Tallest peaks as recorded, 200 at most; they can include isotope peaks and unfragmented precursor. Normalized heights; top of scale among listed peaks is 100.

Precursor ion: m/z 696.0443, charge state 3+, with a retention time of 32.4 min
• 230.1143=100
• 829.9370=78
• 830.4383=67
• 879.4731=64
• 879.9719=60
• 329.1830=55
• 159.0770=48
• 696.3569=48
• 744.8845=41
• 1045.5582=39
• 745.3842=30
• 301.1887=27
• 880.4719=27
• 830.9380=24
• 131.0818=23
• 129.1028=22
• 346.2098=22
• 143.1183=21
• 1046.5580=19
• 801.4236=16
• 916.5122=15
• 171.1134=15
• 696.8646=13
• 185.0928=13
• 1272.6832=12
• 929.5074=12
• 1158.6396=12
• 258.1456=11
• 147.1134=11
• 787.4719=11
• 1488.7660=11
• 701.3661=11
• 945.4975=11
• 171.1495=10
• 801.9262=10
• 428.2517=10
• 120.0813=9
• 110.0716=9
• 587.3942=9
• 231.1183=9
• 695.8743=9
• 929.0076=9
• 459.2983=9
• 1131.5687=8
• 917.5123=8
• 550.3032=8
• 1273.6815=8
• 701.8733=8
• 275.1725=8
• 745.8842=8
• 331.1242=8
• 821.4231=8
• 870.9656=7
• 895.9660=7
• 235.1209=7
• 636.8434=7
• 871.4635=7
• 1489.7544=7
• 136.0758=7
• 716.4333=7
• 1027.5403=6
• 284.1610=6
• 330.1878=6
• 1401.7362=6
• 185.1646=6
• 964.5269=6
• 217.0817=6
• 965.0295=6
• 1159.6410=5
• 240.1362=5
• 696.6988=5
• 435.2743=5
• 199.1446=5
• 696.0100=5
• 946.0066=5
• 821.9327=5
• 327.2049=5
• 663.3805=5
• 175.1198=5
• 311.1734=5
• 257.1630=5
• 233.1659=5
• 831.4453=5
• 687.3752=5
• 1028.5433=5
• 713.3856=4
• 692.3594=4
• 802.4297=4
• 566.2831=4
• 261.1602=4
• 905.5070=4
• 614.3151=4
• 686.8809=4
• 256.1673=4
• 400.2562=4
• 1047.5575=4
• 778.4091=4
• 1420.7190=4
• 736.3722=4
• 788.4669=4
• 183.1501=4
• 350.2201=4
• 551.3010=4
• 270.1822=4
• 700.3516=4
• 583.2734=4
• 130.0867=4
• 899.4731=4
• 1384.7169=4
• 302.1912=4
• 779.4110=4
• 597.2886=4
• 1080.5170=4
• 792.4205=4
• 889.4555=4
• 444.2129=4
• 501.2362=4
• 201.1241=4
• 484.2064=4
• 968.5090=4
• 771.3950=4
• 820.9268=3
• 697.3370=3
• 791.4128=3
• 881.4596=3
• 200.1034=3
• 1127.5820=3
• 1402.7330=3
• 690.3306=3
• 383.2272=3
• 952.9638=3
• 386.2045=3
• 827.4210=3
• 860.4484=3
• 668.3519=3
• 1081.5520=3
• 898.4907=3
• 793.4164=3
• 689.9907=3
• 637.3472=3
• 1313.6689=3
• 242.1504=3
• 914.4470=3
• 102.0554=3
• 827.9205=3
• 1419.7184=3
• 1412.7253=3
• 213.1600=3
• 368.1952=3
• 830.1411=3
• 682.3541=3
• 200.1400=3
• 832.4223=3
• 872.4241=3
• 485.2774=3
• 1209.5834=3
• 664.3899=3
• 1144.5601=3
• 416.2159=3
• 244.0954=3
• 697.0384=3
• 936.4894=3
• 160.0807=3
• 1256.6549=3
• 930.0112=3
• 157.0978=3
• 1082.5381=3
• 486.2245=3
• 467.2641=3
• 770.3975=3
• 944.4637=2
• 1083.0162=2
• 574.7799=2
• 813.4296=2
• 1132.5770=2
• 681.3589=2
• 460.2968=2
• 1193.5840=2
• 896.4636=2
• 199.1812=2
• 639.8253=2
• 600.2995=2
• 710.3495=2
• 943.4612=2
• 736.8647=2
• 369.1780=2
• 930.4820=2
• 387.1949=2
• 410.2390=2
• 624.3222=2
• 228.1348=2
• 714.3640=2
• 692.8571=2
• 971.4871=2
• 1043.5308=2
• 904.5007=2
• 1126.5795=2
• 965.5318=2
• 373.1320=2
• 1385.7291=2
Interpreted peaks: [(147.1134, "y1 +K"), (275.1725, "y2 +Q"), (346.2098, "y3 +A"), (459.2983, "y4 +I"), (587.3942, "y5 +K"), (716.4333, "y6 +E"), (787.4719, "y7 +A"), (916.5122, "y8 +E"), (1045.5582, "y9 +E"), (1158.6396, "y10 +I"), (1272.6832, "y11 +N"), (636.8434, "y11++"), (1401.7362, "y12 +E"), (701.3661, "y12++"), (1488.7660, "y13 +S"), (744.8845, "y13++"), (801.4236, "y14++ +I"), (829.9370, "y15++ +G"), (879.4731, "y16++ +V"), (929.0076, "y17++ +V"), (964.5269, "y18++ +A"), (159.0770, "b2 +SA"), (230.1143, "b3 +A"), (329.1830, "b4 +V"), (428.2517, "b5 +V"), (485.2774, "b6 +G"), (870.9656, "b17++"), (129.1028, "y1-H2O"), (130.0867, "y1-NH3"), (257.1630, "y2-H2O"), (258.1456, "y2-NH3"), (1027.5403, "y9-H2O"), (692.3594, "y12-H2O++"), (736.3722, "y13-NH3++"), (792.4205, "y14-H2O++"), (820.9268, "y15-H2O++"), (821.4231, "y15-NH3++"), (311.1734, "b4-H2O"), (410.2390, "b5-H2O"), (467.2641, "b6-H2O"), (131.0818, "a2"), (301.1887, "a4"), (400.2562, "a5"), (143.1183, "internal AV-CO"), (157.0978, "internal VG"), (171.1134, "internal AV"), (171.1495, "internal VV-CO"), (199.1446, "internal VV"), (200.1034, "internal AQ"), (200.1400, "internal NI-CO"), (201.1241, "internal IS"), (217.0817, "internal SE"), (228.1348, "internal NI"), (242.1504, "internal AAV"), (244.0954, "internal EN"), (256.1673, "internal VVG"), (270.1822, "internal AVV"), (327.2049, "internal AVVG"), (331.1242, "internal SEN"), (444.2129, "internal ISEN"), (486.2245, "internal ENIE"), (102.0554, "immonium E"), (160.0807, "b2 isotope"), (231.1183, "b3 isotope"), (302.1912, "a4 isotope"), (330.1878, "b4 isotope"), (637.3472, "y11++ isotope"), (692.8571, "y12-H2O++ isotope"), (701.8733, "y12++ isotope"), (745.3842, "y13++ isotope"), (745.8842, "y13++ 2nd isotope"), (801.9262, "y14++ isotope"), (802.4297, "y14++ 2nd isotope"), (830.4383, "y15++ isotope"), (830.9380, "y15++ 2nd isotope"), (831.4453, "y15++ 3rd isotope"), (871.4635, "b17++ isotope"), (879.9719, "y16++ isotope"), (880.4719, "y16++ 2nd isotope"), (917.5123, "y8 isotope"), (929.5074, "y17++ isotope"), (930.0112, "y17++ 2nd isotope"), (965.0295, "y18++ isotope"), (965.5318, "y18++ 2nd isotope"), (1028.5433, "y9-H2O isotope"), (1046.5580, "y9 isotope"), (1047.5575, "y9 2nd isotope"), (1159.6410, "y10 isotope"), (1273.6815, "y11 isotope"), (1402.7330, "y12 isotope")]
Peptide call: SAAVVGISENIEEAEKIAQK
Confidence in the match: 0.99
Could also be: nothing close
PTMs: none
Error: +7.5 ppm
From protein: Phosphoribosylamine--glycine ligase (purD, Q6M079)
Organism: Methanococcus maripaludis
Residues the ladder does not order: S1-A2
Probable co-eluting peptide: VLHTGDFKIDPHPLEGSGTDLDLFR/4 at m/z 695.61, with y1 175.1198, b2 213.1600, b3 350.2201, y3 435.2743, y4 550.3032, y5 663.3805, y6 778.4091, y11 1209.5834, y13 1419.7184

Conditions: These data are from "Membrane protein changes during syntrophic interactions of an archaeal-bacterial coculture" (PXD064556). Organisms in this study: Nitratidesulfovibrio vulgaris str. Hildenborough and Methanococcus maripaludis S2. Sample details: material: whole cells; medium: CCMA medium, anaerobic, 37 °C; time: stationary phase. Digestion was done with trypsin. Run on Orbitrap Exploris 480, fragmented with HCD.